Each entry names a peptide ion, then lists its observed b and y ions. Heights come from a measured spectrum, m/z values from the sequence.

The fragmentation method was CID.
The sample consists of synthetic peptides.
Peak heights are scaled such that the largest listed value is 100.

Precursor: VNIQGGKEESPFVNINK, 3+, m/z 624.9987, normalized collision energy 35
m=214.1186;h=20 [b2]|m=244.6450;h=2 [y4 2+]|m=261.1557;h=3 [y2]|m=327.2027;h=13 [b3]|
m=374.2398;h=2 [y3]|m=416.2398;h=100 [y7 2+]|m=455.2613;h=12 [b4]|m=459.7558;h=18 [y8 2+]|
m=478.2458;h=12 [b9 2+]|m=488.2827;h=14 [y4]|m=512.2827;h=7 [b5]|m=521.7618;h=28 [b10 2+]|
m=524.2771;h=2 [y9 2+]|m=569.3042;h=2 [b6]|m=570.2882;h=8 [b11 2+]|m=587.3511;h=17 [y5]|
m=588.7984;h=14 [y10 2+]|m=643.8224;h=6 [b12 2+]|m=652.8459;h=2 [y11 2+]|m=681.3566;h=10 [y12 2+]|
m=693.3566;h=7 [b13 2+]|m=697.3992;h=2 [b7]|m=709.8674;h=65 [y13 2+]|m=734.4196;h=17 [y6]|
m=750.3781;h=6 [b14 2+]|m=773.8966;h=57 [y14 2+]|m=806.9201;h=8 [b15 2+]|m=826.4418;h=3 [b8]|
m=830.4387;h=87 [y15 2+]|m=831.4723;h=67 [y7]|m=863.9416;h=7 [b16 2+]|m=887.4601;h=12 [y16 2+]|
m=918.5043;h=11 [y8]|m=955.4843;h=8 [b9]|m=1042.5164;h=33 [b10]|m=1047.5470;h=1 [y9]

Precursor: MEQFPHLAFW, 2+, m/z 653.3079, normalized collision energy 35
m=205.0972;h=22 [y1]|m=261.0904;h=20 [b2]|m=352.1656;h=67 [y2]|m=389.1489;h=39 [b3]|
m=423.2027;h=4 [y3]|m=442.2102;h=2 [b7 2+]|m=477.7287;h=5 [b8 2+]|m=523.2664;h=26 [y8 2+]|
m=536.2867;h=41 [y4]|m=551.2629;h=28 [b9 2+]|m=587.7877;h=7 [y9 2+]|m=633.2701;h=4 [b5]|
m=673.3456;h=11 [y5]|m=770.3984;h=94 [y6]|m=883.4131;h=19 [b7]|m=917.4669;h=63 [y7]|
m=954.4502;h=100 [b8]|m=1045.5254;h=41 [y8]|m=1101.5186;h=80 [b9]|m=1174.5680;h=8 [y9]

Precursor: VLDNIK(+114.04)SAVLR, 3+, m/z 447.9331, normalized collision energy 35
m=175.1190;h=3 [y1]|m=213.1598;h=15 [b2]|m=229.6579;h=1 [y4 2+]|m=273.1739;h=3 [y5 2+]|
m=288.2030;h=9 [y2]|m=328.1867;h=2 [b3]|m=387.2714;h=24 [y3]|m=394.2429;h=27 [y6 2+]|
m=399.2294;h=16 [b6 2+]|m=442.2296;h=14 [b4]|m=458.3085;h=11 [y4]|m=478.2640;h=8 [b8 2+]|
m=507.8064;h=6 [y8 2+]|m=527.7982;h=7 [b9 2+]|m=545.3406;h=55 [y5]|m=555.3137;h=20 [b5]|
m=565.3198;h=100 [y9 2+]|m=621.8619;h=23 [y10 2+]|m=787.4785;h=2 [y6]|m=797.4516;h=2 [b6]|
m=955.5207;h=1 [b8]

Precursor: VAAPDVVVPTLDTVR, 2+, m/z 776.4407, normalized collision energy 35
m=375.2350;h=2 [y3]|m=454.2296;h=4 [b5]|m=490.2620;h=3 [y4]|m=553.2980;h=16 [b6]|
m=607.3430;h=2 [y11 2+]|m=652.3665;h=22 [b7]|m=655.8694;h=89 [y12 2+]|m=691.3879;h=32 [y13 2+]|
m=704.3937;h=1 [y6]|m=751.4349;h=32 [b8]|m=801.4465;h=100 [y7]|m=900.5149;h=47 [y8]|
m=999.5833;h=39 [y9]|m=1098.6517;h=5 [y10]|m=1213.6787;h=2 [y11]|m=1310.7314;h=7 [y12]

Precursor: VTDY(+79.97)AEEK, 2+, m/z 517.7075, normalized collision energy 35
m=201.1234;h=22 [b2]|m=276.1554;h=7 [y2]|m=316.1503;h=3 [b3]|m=405.1980;h=3 [y3]|
m=417.6495;h=6 [y6 2+]|m=468.1733;h=35 [y7 2+]|m=476.2351;h=10 [y4]|m=559.1800;h=5 [b4]|
m=630.2171;h=2 [b5]|m=719.2648;h=15 [y5]|m=759.2597;h=6 [b6]|m=834.2917;h=100 [y6]|
m=888.3022;h=7 [b7]|m=935.3394;h=29 [y7]

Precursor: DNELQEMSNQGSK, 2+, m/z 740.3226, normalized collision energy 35
m=230.0771;h=7 [b2]|m=234.1448;h=3 [y2]|m=291.1663;h=17 [y3]|m=310.6536;h=2 [y6 2+]|
m=359.1198;h=26 [b3]|m=419.2249;h=10 [y4]|m=440.6951;h=3 [y8 2+]|m=472.2038;h=34 [b4]|
m=504.7244;h=5 [y9 2+]|m=533.2678;h=45 [y5]|m=561.2664;h=8 [y10 2+]|m=600.2624;h=24 [b5]|
m=620.2998;h=100 [y6]|m=625.7877;h=12 [y11 2+]|m=682.8091;h=6 [y12 2+]|m=729.3050;h=23 [b6]|
m=751.3403;h=68 [y7]|m=860.3455;h=28 [b7]|m=880.3829;h=94 [y8]|m=947.3775;h=13 [b8]|
m=1008.4415;h=87 [y9]|m=1061.4204;h=4 [b9]|m=1121.5255;h=29 [y10]|m=1189.4790;h=14 [b10]|
m=1246.5005;h=6 [b11]|m=1250.5681;h=5 [y11]|m=1333.5325;h=10 [b12]

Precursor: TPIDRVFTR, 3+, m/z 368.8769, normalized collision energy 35
m=199.1077;h=10 [b2]|m=339.7059;h=7 [y5 2+]|m=397.2194;h=21 [y6 2+]|m=423.2350;h=2 [y3]|
m=453.7614;h=100 [y7 2+]|m=502.2878;h=86 [y8 2+]

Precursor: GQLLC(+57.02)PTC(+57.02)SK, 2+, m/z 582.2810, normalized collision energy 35
m=186.0873;h=15 [b2]|m=234.1448;h=2 [y2]|m=299.1714;h=36 [b3]|m=376.6569;h=2 [y6 2+]|
m=394.1755;h=5 [y3]|m=412.2554;h=26 [b4]|m=433.1989;h=1 [y7 2+]|m=489.7410;h=24 [y8 2+]|
m=495.2232;h=2 [y4]|m=572.2861;h=31 [b5]|m=592.2759;h=58 [y5]|m=752.3066;h=100 [y6]|
m=770.3865;h=2 [b7]|m=865.3906;h=52 [y7]|m=930.4172;h=4 [b8]|m=978.4747;h=28 [y8]|
m=1017.4492;h=3 [b9]

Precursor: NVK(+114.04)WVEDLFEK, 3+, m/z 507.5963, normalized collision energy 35
m=214.1186;h=15 [b2]|m=228.6319;h=1 [b3 2+]|m=276.1554;h=3 [y2]|m=321.6715;h=4 [b4 2+]|
m=326.1711;h=3 [y5 2+]|m=371.2057;h=11 [b5 2+]|m=390.6924;h=4 [y6 2+]|m=423.2238;h=12 [y3]|
m=435.7271;h=11 [b6 2+]|m=440.2266;h=10 [y7 2+]|m=456.2565;h=6 [b3]|m=493.2405;h=4 [b7 2+]|
m=533.2662;h=9 [y8 2+]|m=536.3079;h=7 [y4]|m=549.7825;h=2 [b8 2+]|m=623.3168;h=1 [b9 2+]|
m=642.3358;h=5 [b4]|m=651.3348;h=21 [y5]|m=654.3351;h=100 [y9 2+]|m=687.8381;h=3 [b10 2+]|
m=703.8694;h=9 [y10 2+]|m=741.4042;h=4 [b5]|m=780.3774;h=32 [y6]|m=879.4458;h=4 [y7]

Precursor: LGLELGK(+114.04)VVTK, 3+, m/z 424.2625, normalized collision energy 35
m=147.1128;h=3 [y1]|m=171.1128;h=7 [b2]|m=248.1605;h=12 [y2]|m=284.1969;h=2 [b3]|
m=344.7213;h=4 [y5 2+]|m=347.2289;h=13 [y3]|m=373.2320;h=15 [y6 2+]|m=413.2395;h=13 [b4]|
m=429.7740;h=6 [y7 2+]|m=446.2973;h=17 [y4]|m=462.7793;h=1 [b8 2+]|m=494.2953;h=10 [y8 2+]|
m=512.3135;h=3 [b9 2+]|m=526.3235;h=7 [b5]|m=550.8373;h=28 [y9 2+]|m=562.8373;h=3 [b10 2+]|
m=579.3481;h=100 [y10 2+]|m=583.3450;h=3 [b6]|m=688.4352;h=2 [y5]|m=745.4567;h=7 [y6]|
m=825.4828;h=1 [b7]|m=858.5407;h=4 [y7]|m=924.5513;h=2 [b8]

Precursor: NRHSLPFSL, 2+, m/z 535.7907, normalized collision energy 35
m=219.1339;h=5 [y2]|m=271.1513;h=6 [b2]|m=304.6668;h=2 [b5 2+]|m=353.1932;h=7 [b6 2+]|
m=366.2024;h=2 [y3]|m=400.7187;h=2 [y7 2+]|m=408.2102;h=5 [b3]|m=426.7274;h=26 [b7 2+]|
m=463.2551;h=65 [y4]|m=470.2434;h=100 [b8 2+]|m=478.7693;h=17 [y8 2+]|m=495.2422;h=17 [b4]|
m=576.3392;h=9 [y5]|m=608.3263;h=84 [b5]|m=663.3712;h=3 [y6]|m=705.3791;h=2 [b6]|
m=800.4301;h=6 [y7]|m=852.4475;h=9 [b7]|m=939.4796;h=4 [b8]

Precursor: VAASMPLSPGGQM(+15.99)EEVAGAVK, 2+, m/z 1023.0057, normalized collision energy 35
m=374.2398;h=2 [y4]|m=445.2769;h=3 [y5]|m=460.2224;h=5 [b5]|m=539.2659;h=2 [y10 2+]|
m=544.3453;h=2 [y6]|m=557.2752;h=1 [b6]|m=644.8137;h=11 [y13 2+]|m=670.3593;h=4 [b7]|
m=673.3879;h=1 [y7]|m=688.3297;h=8 [y14 2+]|m=757.3913;h=6 [b8]|m=793.3981;h=82 [y16 2+]|
m=802.4305;h=2 [y8]|m=858.9184;h=17 [y17 2+]|m=902.4344;h=8 [y18 2+]|m=911.4655;h=1 [b10]|
m=937.9529;h=9 [y19 2+]|m=949.4659;h=3 [y9]|m=968.4870;h=1 [b11]|m=973.4715;h=2 [y20 2+]|
m=1077.5245;h=2 [y10]|m=1096.5455;h=1 [b12]|m=1134.5459;h=3 [y11]|m=1191.5674;h=4 [y12]|
m=1288.6201;h=100 [y13]|m=1375.6522;h=26 [y14]|m=1488.7363;h=2 [y15]|m=1501.6661;h=1 [b15]|
m=1585.7891;h=37 [y16]|m=1600.7345;h=3 [b16]|m=1671.7717;h=2 [b17]|m=1799.8302;h=2 [b19]

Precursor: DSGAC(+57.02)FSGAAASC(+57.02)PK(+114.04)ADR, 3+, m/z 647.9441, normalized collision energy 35
m=203.0663;h=2 [b2]|m=260.0877;h=3 [b3]|m=290.1459;h=1 [y2]|m=331.1248;h=8 [b4]|
m=350.6905;h=6 [y5 2+]|m=361.1830;h=2 [y3]|m=430.7058;h=4 [y6 2+]|m=474.2218;h=6 [y7 2+]|
m=491.1555;h=7 [b5]|m=509.7404;h=7 [y8 2+]|m=545.2589;h=9 [y9 2+]|m=580.7775;h=31 [y10 2+]|
m=603.3209;h=4 [y4]|m=609.2882;h=33 [y11 2+]|m=638.2239;h=31 [b6]|m=652.8042;h=4 [y12 2+]|
m=700.3737;h=14 [y5]|m=725.2559;h=3 [b7]|m=726.3384;h=45 [y13 2+]|m=782.2774;h=8 [b8]|
m=791.3246;h=1 [b15 2+]|m=806.3538;h=100 [y14 2+]|m=841.8723;h=11 [y15 2+]|m=853.3145;h=3 [b9]|
m=860.4043;h=4 [y6]|m=870.3831;h=51 [y16 2+]|m=884.3567;h=2 [b17 2+]|m=924.3516;h=2 [b10]|
m=947.4363;h=6 [y7]|m=995.3887;h=2 [b11]|m=1018.4734;h=3 [y8]|m=1082.4208;h=1 [b12]|
m=1089.5106;h=2 [y9]|m=1242.4514;h=1 [b13]

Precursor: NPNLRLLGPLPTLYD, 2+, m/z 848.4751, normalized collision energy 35
m=297.1081;h=3 [y2]|m=410.1922;h=3 [y3]|m=439.2299;h=3 [b4]|m=544.8324;h=1 [b10 2+]|
m=593.3588;h=3 [b11 2+]|m=595.3311;h=8 [b5]|m=608.2926;h=57 [y5]|m=643.8826;h=9 [b12 2+]|
m=685.9058;h=5 [y12 2+]|m=700.4246;h=43 [b13 2+]|m=708.4152;h=12 [b6]|m=721.3767;h=1 [y6]|
m=742.9272;h=9 [y13 2+]|m=781.9563;h=49 [b14 2+]|m=791.4536;h=22 [y14 2+]|m=818.4294;h=27 [y7]|
m=821.4992;h=100 [b7]|m=875.4509;h=73 [y8]|m=878.5207;h=27 [b8]|m=975.5734;h=2 [b9]|
m=988.5350;h=10 [y9]|m=1088.6575;h=72 [b10]|m=1101.6190;h=7 [y10]|m=1257.7201;h=10 [y11]|
m=1286.7579;h=8 [b12]|m=1370.8042;h=7 [y12]|m=1399.8420;h=4 [b13]